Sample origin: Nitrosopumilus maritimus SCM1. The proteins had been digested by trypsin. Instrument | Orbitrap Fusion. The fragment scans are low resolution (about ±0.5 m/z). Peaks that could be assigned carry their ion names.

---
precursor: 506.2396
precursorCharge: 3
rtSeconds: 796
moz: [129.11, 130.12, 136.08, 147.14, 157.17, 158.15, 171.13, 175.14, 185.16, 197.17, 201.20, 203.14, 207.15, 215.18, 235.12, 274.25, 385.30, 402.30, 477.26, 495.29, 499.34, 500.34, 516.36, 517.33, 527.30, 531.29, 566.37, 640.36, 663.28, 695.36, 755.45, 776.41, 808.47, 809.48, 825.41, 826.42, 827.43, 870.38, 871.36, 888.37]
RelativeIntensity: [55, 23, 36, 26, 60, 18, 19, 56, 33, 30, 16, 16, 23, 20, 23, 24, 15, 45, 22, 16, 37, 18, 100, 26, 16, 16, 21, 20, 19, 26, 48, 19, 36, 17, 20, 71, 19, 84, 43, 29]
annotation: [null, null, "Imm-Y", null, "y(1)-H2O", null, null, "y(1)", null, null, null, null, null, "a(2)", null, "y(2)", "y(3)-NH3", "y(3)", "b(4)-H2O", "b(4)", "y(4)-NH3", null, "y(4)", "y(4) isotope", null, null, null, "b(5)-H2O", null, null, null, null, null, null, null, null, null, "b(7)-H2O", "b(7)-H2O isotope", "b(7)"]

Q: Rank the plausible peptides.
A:
  EIDHYDDLNQVR - confident, 99%

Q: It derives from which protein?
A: Alanine--tRNA ligase (alaS, A9A565), residues 297 to 308.

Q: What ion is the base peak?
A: That's y(4) at m/z 516.36, in other words the last 4 residues (NQVR), charge 1+.

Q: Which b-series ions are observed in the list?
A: b4 and b7.